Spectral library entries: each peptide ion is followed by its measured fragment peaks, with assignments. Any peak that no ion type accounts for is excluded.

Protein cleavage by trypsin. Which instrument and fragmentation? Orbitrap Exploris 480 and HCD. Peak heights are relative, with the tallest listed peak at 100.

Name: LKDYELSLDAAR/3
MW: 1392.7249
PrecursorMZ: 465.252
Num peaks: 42
102.0555 6 immonium E
136.0764 10 immonium Y
158.0940 4 y1-NH3
173.1295 19 internal-LS-CO
175.1199 16 y1
183.1144 2 internal-LS-H2O
201.1245 8 internal-LS
229.1308 5 y2-NH3
242.1888 3 b2
246.1577 6 y2
251.1045 10 internal-DY-CO
273.1577 3 y5^2
279.0984 7 internal-DY
293.1126 2 internal-YE
300.1681 3 y3-NH3
316.1531 3 internal-SLD
317.1950 39 y3
325.1649 3 b5^2
357.2137 5 b3
408.1429 12 internal-DYE
414.2130 2 y4-H2O
415.1984 3 y4-NH3
425.2255 3 b7^2
432.2224 100 y4
520.2805 3 b4
521.2304 3 internal-DYEL
536.2347 5 internal-KDYE
545.3072 41 y5
614.3233 5 y6-H2O
621.3274 3 a5
631.3109 3 b5-H2O
631.8254 2 y11-H2O^2
632.3387 55 y6
649.3238 23 b5
727.4091 5 y7-H2O
734.4082 2 a6
745.4176 7 y7
762.4075 8 b6
821.4485 2 a7
831.4376 7 b7-H2O
849.4428 9 b7
856.4605 2 y8-H2O
Match confidence: probable, 95%

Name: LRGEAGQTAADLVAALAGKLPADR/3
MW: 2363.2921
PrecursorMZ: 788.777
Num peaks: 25
101.0716 10 immonium Q
175.1199 18 y1
277.1566 9 y5-H2O^2
458.2411 27 y4
535.7679 37 b11^2
541.8211 9 y11^2
571.3185 23 y5
592.3098 28 b12^2
641.8428 23 b13^2
668.3612 12 b14-H2O^2
677.3647 16 b14^2
699.4122 8 y6
712.3745 9 b7
712.8821 12 b15^2
756.4390 45 y7
827.4787 54 y8
937.4976 27 b10-H2O
940.5668 20 y9
954.0427 10 b20^2
1011.6036 28 y10
1070.5243 28 b11
1082.6426 29 y11
1183.6157 15 b12
1335.6960 100 b14-H2O
1353.6984 9 b14
Match confidence: confident, 99%